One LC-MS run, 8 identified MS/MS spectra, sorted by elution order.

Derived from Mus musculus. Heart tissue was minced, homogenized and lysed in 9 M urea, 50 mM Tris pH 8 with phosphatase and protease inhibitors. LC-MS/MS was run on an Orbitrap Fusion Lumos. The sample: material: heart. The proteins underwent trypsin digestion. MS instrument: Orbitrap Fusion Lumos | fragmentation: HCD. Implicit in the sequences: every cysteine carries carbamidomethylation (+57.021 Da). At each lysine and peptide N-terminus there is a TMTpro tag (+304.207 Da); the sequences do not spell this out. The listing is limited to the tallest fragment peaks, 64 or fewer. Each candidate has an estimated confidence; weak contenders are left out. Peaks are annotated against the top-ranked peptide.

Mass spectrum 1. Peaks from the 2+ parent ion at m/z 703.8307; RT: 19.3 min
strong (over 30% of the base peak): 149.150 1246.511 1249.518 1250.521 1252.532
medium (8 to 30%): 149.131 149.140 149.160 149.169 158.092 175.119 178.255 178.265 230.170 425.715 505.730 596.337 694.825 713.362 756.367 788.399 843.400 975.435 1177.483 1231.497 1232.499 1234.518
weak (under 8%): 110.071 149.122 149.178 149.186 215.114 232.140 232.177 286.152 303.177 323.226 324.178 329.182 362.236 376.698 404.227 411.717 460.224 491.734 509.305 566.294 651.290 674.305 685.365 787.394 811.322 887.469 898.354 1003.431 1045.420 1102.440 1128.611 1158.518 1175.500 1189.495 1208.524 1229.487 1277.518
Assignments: 175.12 is y1 +R, 232.14 is y2 +G, 303.18 is y3 +A, 404.23 is y4 +T, 651.29 is y6 +SC, 811.32 is y7 +C, 898.35 is y8 +S, 1045.42 is y9 +F, 362.24 is b1 +G, 509.31 is b2 +F, 596.34 is b3 +S, 756.37 is b4 +C, 843.40 is b5 +S, 1003.43 is b6 +C, 158.09 is y1-17, 215.11 is y2-17, 286.15 is y3-17, 975.44 is a6, 694.83 is precursor-18^2
First choice: GFSCSCTAGR (very strong, 99%)
Mods: only the fixed ones
Error: +4.6 ppm
Bond coverage: 9 of 9
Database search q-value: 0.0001
Observed mass: 1405.647 Da

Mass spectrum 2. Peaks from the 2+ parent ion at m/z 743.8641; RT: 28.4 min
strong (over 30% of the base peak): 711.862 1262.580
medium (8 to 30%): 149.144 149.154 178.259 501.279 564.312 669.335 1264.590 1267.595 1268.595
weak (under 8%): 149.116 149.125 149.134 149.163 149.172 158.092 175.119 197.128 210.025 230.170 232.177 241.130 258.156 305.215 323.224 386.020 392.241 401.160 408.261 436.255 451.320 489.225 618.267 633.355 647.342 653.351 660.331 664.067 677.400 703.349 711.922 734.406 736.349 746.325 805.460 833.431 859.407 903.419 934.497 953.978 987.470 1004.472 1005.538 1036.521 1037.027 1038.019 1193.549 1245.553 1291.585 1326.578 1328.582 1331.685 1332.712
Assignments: 175.12 is y1 +R, 436.26 is b1 +M, 564.31 is b2 +Q, 677.40 is b3 +L, 805.46 is b4 +Q, 934.50 is b5 +E, 1005.54 is b6 +A, 158.09 is y1-17, 258.16 is y2-64, 489.23 is y4-64, 618.27 is y5-64, 746.33 is y6-64, 859.41 is y7-64, 987.47 is y8-64, 408.26 is a1, 711.86 is precursor-64^2, 305.22 is whole tag
First choice: MQLQEACM[+15.9949]R (strong, 90%)
Mods: oxidation on M8
Error: +5.0 ppm
Bond coverage: 7 of 8
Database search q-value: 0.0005
Observed mass: 1485.714 Da

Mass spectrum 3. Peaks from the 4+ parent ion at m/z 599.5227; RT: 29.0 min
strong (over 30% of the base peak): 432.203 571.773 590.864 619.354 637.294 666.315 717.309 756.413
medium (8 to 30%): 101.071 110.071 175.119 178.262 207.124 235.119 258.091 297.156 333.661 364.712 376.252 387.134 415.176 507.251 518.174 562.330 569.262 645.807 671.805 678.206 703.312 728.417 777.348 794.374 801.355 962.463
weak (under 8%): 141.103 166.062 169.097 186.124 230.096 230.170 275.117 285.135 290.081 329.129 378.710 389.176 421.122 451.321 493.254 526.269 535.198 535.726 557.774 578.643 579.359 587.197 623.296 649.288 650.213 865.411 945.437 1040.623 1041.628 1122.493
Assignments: 175.12 is y1 +R, 432.20 is y3 +PC, 569.26 is y4 +H, 285.14 is y4^2, 666.32 is y5 +P, 333.66 is y5^2, 794.37 is y6 +Q, 865.41 is y7 +A, 962.46 is y8 +P, 1122.49 is y9 +C, 376.25 is b1 +A, 562.33 is b2 +W, 619.35 is b3 +G, 756.41 is b4 +H, 378.71 is b4^2, 507.25 is b6^2 +PC, 571.77 is b7^2 +E, 637.29 is b8^2 +M, 717.31 is b9^2 +C, 801.36 is b11^2 +PA, 415.18 is y3-17, 649.29 is y5-17, 777.35 is y6-17, 389.18 is y6-17^2, 945.44 is y8-17, 728.42 is a4, 141.10 is internal PA-28, 169.10 is internal PA, 207.12 is internal HP-28, 230.10 is internal PC-28, 235.12 is internal HP, 258.09 is internal PC, 290.08 is internal CE, 297.16 is internal PAQ, 329.13 is internal CPA, 387.13 is internal PCE, 421.12 is internal CEM, 518.17 is internal PCEM, 678.21 is internal PCEMC, 101.07 is Q immonium, 110.07 is H immonium
First choice: AWGHPCEMCPAQPHPCR (very strong, 99%)
Mods: only the fixed ones
Error: +2.2 ppm
Bond coverage: 14 of 16
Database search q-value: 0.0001
Observed mass: 2394.062 Da

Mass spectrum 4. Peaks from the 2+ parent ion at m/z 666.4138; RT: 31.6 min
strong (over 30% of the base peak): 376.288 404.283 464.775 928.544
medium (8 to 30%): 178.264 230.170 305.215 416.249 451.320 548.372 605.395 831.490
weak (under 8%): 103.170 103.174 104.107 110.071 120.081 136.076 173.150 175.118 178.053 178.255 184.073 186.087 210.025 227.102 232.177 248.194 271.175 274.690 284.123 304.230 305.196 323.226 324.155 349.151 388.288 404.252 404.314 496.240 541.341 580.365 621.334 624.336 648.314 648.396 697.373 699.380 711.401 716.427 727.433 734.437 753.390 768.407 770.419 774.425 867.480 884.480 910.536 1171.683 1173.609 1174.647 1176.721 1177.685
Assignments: 451.32 is y1 +K, 548.37 is y2 +P, 605.40 is y3 +G, 734.44 is y4 +E, 831.49 is y5 +P, 416.25 is y5^2, 928.54 is y6 +P, 464.78 is y6^2, 404.28 is b1 +V, 727.43 is b4 +PPE, 716.43 is y4-18, 910.54 is y6-18, 376.29 is a1, 227.10 is internal PE, 284.12 is internal PEG, 324.16 is internal PPE, 305.22 is whole tag
First choice: VPPEGPK (very strong, 99%)
Mods: only the fixed ones
Error: +1.8 ppm
Bond coverage: 6 of 6
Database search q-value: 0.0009
Observed mass: 1330.813 Da

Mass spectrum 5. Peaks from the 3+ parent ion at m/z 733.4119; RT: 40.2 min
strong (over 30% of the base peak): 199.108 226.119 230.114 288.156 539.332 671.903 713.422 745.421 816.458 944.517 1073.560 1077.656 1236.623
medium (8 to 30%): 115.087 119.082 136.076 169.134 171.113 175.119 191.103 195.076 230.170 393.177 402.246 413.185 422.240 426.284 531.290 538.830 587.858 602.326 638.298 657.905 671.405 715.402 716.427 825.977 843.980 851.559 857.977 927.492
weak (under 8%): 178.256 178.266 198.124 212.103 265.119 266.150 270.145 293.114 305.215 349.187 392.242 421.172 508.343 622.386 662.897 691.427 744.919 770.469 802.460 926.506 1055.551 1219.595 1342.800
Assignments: 191.10 is y2 +TA, 288.16 is y3 +P, 851.56 is b3 +GGK, 426.28 is b3^2, 1077.66 is b5 +PE, 539.33 is b5^2, 587.86 is b6^2 +P, 1342.80 is b8 +PA, 671.90 is b8^2, 745.42 is b9^2 +M[+15.9949], 857.98 is b11^2 +PQ, 270.15 is y3-18, 662.90 is b8-18^2, 266.15 is internal PPA, 413.19 is internal PPAM[+15.9949], 422.24 is internal PQPV, 638.30 is internal PPAM[+15.9949]PQ, 716.43 is internal GKPE, 305.22 is whole tag
First choice: GGKPEPPAM[+15.9949]PQPVPTA (very strong, 99%)
Mods: oxidation on M9
Error: +3.5 ppm
Bond coverage: 8 of 15
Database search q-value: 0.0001
Observed mass: 2197.214 Da

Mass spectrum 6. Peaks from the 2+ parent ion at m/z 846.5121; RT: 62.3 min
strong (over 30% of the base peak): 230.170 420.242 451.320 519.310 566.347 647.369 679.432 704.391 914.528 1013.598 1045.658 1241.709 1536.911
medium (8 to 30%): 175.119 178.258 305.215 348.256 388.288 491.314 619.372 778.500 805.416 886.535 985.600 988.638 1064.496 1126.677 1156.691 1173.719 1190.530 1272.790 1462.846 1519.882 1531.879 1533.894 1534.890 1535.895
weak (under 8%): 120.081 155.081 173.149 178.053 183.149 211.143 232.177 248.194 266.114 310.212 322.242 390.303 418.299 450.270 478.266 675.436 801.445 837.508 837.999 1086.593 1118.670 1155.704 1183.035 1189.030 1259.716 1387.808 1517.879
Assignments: 451.32 is y1 +K, 566.35 is y2 +D, 679.43 is y3 +L, 778.50 is y4 +V, 988.64 is y6 +PL, 1045.66 is y7 +G, 1173.72 is y8 +Q, 1272.79 is y9 +V, 420.24 is b1 +D, 519.31 is b2 +V, 647.37 is b3 +Q, 704.39 is b4 +G, 801.45 is b5 +P, 914.53 is b6 +L, 1013.60 is b7 +V, 1126.68 is b8 +L, 1241.71 is b9 +D, 1155.70 is y8-18, 1156.69 is y8-17, 491.31 is a2, 619.37 is a3, 886.54 is a6, 985.60 is a7, 837.51 is precursor-18^2, 838.00 is precursor-17^2, 155.08 is internal GP, 183.15 is internal PL-28, 211.14 is internal PL, 310.21 is internal PLV, 305.22 is whole tag
First choice: DVQGPLVLDK (very strong, 99%)
Mods: only the fixed ones
Error: -1.1 ppm
Bond coverage: 9 of 9
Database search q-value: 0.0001
Observed mass: 1691.010 Da

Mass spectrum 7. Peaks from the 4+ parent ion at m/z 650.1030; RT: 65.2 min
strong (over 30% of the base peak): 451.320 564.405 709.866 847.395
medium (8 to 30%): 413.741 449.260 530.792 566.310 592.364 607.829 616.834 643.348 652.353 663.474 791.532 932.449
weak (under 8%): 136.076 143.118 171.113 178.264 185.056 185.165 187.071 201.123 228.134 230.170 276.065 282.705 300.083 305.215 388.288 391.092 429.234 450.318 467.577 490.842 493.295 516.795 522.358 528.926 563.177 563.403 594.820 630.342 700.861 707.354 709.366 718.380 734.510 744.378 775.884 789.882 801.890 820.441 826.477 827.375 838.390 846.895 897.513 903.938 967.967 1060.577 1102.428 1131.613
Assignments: 451.32 is y1 +K, 564.41 is y2 +L, 282.71 is y2^2, 663.47 is y3 +V, 734.51 is y4 +A, 791.53 is y5 +G, 493.30 is b2 +ST, 592.36 is b3 +V, 826.48 is b5 +PH, 413.74 is b5^2, 897.51 is b6 +A, 449.26 is b6^2, 1060.58 is b7 +Y, 530.79 is b7^2, 1131.61 is b8 +A, 566.31 is b8^2, 616.83 is b9^2 +T, 652.35 is b10^2 +A, 709.87 is b11^2 +D, 789.88 is b12^2 +C, 847.40 is b13^2 +D, 903.94 is b14^2 +L, 932.45 is b15^2 +G, 967.97 is b16^2 +A, 607.83 is b9-18^2, 643.35 is b10-18^2, 700.86 is b11-18^2, 838.39 is b13-18^2, 143.12 is internal LG-28, 171.11 is internal LG, 187.07 is internal AD, 201.12 is internal TV, 228.13 is internal GAV, 276.07 is internal DC, 391.09 is internal DCD, 136.08 is Y immonium, 305.22 is whole tag
First choice: STVPHAYATADCDLGAVLK (very strong, 99%)
Mods: only the fixed ones
Error: +0.5 ppm
Bond coverage: 16 of 18
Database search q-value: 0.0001
Observed mass: 2596.383 Da

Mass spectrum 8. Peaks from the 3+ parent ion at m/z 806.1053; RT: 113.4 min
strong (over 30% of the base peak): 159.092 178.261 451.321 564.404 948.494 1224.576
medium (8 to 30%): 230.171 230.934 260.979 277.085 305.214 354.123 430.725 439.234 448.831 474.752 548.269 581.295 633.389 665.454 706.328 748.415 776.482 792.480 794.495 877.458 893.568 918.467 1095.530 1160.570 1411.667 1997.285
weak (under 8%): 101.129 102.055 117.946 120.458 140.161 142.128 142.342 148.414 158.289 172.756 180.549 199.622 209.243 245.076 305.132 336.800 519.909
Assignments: 451.32 is y1 +K, 564.40 is y2 +L, 665.45 is y3 +T, 794.50 is y4 +E, 893.57 is y5 +V, 633.39 is b4, 748.42 is b5 +D, 877.46 is b6 +E, 948.49 is b7 +A, 1095.53 is b8 +M[+15.9949], 1224.58 is b9 +E, 776.48 is y4-18, 1160.57 is b9-64, 245.08 is internal DE, 277.09 is internal M[+15.9949]E, 102.06 is E immonium, 159.09 is W immonium, 305.21 is whole tag
First choice: GTGLDEAM[+15.9949]EWLVETLK (very strong, 99%)
Mods: oxidation on M8
Error: +3.6 ppm
Bond coverage: 11 of 15
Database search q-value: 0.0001
Observed mass: 2415.294 Da